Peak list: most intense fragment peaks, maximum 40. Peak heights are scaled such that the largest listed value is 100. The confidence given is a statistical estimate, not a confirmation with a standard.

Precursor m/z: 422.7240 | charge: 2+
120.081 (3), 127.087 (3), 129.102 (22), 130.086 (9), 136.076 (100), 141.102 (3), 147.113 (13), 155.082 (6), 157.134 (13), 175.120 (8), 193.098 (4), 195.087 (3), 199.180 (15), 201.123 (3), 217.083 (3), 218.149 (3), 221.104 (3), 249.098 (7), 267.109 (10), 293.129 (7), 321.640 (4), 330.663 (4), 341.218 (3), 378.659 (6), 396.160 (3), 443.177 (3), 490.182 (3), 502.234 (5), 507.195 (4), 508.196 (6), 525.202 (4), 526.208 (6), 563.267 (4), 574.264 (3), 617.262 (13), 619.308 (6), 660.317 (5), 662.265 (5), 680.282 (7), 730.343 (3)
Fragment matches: y1 +K (147.113) | y2 +A (218.149) | y5 +TED (563.267) | y6 +P (660.317) | y6(2+) (330.663) | y1-H2O (129.102) | y1-NH3 (130.086) | y2-NH3 (201.123) | a2 (157.134)
Matches:
1) AIPTEDAK - secure
Mods: none
Theoretical neutral mass: 843.4338 Da
Mass error: -0.4 ppm
Explained intensity: 23%
Cleavages seen: 4 of 7
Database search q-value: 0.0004
Precursor neutral mass: 843.433 Da

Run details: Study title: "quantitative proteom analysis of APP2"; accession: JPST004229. Sampled organism(s): Arabidopsis thaliana. Proteolysis was carried out with trypsin. The instrument in this experiment was Orbitrap Exploris 480; ions were fragmented by HCD.